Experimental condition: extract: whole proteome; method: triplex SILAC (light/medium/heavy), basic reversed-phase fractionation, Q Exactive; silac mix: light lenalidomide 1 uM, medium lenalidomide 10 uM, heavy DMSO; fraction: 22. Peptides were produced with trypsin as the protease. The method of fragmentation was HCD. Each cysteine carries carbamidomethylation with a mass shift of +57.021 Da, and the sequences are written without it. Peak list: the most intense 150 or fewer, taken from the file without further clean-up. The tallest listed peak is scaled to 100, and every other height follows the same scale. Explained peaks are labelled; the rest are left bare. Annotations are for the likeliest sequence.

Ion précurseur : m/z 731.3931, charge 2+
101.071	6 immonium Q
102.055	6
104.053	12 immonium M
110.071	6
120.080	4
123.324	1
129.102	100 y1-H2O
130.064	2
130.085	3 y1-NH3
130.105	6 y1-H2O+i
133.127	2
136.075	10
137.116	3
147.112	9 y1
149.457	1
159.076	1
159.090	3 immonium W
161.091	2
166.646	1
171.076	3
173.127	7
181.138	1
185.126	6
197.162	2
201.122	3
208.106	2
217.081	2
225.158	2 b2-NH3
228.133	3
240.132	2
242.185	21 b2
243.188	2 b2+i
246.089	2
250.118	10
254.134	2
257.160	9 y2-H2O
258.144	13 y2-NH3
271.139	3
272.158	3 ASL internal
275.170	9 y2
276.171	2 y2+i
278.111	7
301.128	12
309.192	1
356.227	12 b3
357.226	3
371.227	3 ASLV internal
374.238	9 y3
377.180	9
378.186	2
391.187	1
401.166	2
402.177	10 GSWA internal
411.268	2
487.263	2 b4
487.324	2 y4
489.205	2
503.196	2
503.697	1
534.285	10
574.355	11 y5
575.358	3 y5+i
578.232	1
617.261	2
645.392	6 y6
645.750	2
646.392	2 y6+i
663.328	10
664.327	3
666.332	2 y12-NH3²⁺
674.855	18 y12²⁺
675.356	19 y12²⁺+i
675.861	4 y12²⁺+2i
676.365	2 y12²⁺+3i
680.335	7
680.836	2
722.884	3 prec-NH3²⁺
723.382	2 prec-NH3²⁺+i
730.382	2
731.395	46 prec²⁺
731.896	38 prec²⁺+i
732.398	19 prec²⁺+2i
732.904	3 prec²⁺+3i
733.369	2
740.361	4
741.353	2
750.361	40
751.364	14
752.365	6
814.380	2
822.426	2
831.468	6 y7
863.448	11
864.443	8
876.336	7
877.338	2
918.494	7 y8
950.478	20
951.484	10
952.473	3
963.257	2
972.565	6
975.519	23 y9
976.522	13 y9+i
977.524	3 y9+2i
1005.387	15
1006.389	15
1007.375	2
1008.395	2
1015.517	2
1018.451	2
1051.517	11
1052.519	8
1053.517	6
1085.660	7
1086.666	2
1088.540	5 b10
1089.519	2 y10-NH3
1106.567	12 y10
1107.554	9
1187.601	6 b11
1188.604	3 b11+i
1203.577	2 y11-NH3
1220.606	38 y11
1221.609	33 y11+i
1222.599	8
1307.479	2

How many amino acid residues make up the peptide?
Peptide length = 13 residues.

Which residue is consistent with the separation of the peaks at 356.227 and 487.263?
The gap is 131.036, which matches methionine (M), residue mass 131.040.

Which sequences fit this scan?
IKNMGSWASLVQK
Assignment confidence: very high